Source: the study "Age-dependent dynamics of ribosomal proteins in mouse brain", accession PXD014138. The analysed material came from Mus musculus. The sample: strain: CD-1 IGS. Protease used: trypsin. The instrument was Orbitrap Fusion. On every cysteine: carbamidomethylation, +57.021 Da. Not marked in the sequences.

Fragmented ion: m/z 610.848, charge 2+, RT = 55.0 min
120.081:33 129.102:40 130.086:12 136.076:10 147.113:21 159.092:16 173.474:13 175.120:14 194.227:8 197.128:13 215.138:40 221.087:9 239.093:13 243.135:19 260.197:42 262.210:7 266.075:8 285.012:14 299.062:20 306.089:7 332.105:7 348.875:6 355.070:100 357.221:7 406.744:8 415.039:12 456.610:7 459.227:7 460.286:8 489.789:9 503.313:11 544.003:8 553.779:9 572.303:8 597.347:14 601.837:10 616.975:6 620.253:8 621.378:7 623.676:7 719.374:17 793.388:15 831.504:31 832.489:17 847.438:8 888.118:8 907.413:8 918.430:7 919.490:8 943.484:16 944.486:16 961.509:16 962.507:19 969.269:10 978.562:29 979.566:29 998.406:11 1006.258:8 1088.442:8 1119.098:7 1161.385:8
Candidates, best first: {"ELFSQIKDLK": "almost certain"}
Mods: none; Formula: C56H93N13O17; Monoisotopic mass: 1219.6812 Da; Matched intensity: 44%; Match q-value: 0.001
Fragment matches:
147.113 → y1 +K
260.197 → y2 +L
503.313 → y4 +KD
831.504 → y7 +SQI
978.562 → y8 +F
489.789 → y8^2
243.135 → b2 +EL
961.509 → b8
129.102 → y1-18
130.086 → y1-17
459.227 → b4-18
943.484 → b8-18
944.486 → b8-17
215.138 → a2
601.837 → parent-18^2
120.081 → immonium F
962.507 → b8 iso1
979.566 → y8 iso1